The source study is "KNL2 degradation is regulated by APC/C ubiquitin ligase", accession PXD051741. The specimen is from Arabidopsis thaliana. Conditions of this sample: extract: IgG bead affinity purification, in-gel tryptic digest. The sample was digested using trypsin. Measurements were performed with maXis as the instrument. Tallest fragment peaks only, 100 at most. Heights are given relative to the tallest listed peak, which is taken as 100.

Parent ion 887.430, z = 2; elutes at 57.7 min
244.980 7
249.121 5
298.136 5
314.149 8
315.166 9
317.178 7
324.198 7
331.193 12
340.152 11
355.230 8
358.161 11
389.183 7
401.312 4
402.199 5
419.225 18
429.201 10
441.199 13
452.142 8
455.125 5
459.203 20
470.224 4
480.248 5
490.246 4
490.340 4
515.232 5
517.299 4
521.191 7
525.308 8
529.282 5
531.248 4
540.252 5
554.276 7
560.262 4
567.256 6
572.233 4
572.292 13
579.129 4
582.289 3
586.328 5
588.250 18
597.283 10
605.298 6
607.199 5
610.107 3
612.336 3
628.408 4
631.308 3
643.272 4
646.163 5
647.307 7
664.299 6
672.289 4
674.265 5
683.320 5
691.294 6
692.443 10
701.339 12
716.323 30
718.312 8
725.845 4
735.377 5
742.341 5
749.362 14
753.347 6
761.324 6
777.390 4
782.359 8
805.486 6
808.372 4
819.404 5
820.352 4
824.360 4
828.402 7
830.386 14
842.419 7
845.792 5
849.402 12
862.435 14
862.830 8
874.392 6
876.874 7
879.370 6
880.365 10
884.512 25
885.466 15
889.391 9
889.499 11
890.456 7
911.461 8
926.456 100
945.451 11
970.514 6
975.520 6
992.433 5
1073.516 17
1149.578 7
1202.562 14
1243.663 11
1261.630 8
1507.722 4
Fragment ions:
y6 716.323
y8 926.456
y9 1073.516
y10 1202.562
b3 358.161
b4 459.203
b5 572.292
b6 701.339
b8 945.451
b3-H2O 340.152
b4-H2O 441.199
b5-H2O 554.276
b6-H2O 683.320
b7-H2O 830.386
Best match: IDETLEFPLPGEEER, very high, 99%
Intensity explained: 32%; Cleavages seen: 7 of 14; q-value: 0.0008; Precursor neutral mass: 1772.845 Da